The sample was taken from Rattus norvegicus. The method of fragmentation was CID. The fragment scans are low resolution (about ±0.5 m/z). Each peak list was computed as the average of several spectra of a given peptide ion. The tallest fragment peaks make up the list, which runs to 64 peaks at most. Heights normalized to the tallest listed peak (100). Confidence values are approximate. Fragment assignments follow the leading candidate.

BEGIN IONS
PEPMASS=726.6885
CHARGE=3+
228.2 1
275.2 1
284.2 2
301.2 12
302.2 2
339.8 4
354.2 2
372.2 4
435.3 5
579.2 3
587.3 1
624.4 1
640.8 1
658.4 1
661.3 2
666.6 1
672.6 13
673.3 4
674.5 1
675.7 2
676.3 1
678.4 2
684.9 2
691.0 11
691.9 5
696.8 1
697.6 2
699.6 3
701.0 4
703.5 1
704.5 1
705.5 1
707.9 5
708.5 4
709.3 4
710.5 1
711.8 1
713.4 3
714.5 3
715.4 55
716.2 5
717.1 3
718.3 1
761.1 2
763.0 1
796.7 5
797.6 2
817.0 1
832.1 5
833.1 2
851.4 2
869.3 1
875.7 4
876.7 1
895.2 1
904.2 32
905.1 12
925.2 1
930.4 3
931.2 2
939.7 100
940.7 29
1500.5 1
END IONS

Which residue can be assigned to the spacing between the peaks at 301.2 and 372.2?
The gap is 71.0, which matches alanine (A), residue mass 71.0.

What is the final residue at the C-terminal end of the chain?
Arginine [R].

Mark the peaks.
ion	m/z
y5	678.4
y5++	339.8
y14++	796.7
y15++ +A	832.1
y16++ +S	875.7
y17++ +G	904.2
y18++ +A	939.7
y19+++ +H	672.6
b2 +YH	301.2
b3 +A	372.2
y18-H2O++	930.4

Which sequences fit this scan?
YHAGSAAQAGC(+57.02)VVLDEAFRR [almost certain]

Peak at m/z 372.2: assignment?
m/z 372.2, ion b3, the first 3 residues (YHA), charge 1+.

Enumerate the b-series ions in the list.
b2 and b3.

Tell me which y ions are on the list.
y5, y14, y15, y16, y17, y18 and y19.